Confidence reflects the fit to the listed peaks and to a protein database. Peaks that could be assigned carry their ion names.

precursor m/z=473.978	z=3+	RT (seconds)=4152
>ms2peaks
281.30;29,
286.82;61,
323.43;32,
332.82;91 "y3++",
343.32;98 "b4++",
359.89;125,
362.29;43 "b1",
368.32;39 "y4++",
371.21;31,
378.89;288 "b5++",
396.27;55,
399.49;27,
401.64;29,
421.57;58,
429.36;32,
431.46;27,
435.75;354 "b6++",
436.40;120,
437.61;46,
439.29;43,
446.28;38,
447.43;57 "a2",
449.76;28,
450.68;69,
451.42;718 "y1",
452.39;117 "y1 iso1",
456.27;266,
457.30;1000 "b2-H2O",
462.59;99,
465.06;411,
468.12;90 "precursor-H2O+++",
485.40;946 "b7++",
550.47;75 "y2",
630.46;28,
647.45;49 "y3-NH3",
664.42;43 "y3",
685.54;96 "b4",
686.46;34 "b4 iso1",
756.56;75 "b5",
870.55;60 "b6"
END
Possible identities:
- [TMTpro]-GIPLANVK[TMTpro], probability 99%
Formula: C53[13C]14H116N12[15N]4O16
Theoretical neutral mass: 1418.9106 Da
Matched intensity: 72%
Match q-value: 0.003
Precursor neutral mass: 1418.912 Da

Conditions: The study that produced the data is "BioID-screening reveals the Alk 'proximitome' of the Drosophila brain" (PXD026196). The analysed material came from Drosophila melanogaster. Conditions of this sample: material: larval brain; extract: streptavidin pull-down of biotinylated proteins. The digesting enzyme was trypsin. The measurements used Orbitrap Fusion Lumos as the mass spectrometer and CID for fragmentation. MS2 resolution: low (0.5 m/z tolerance).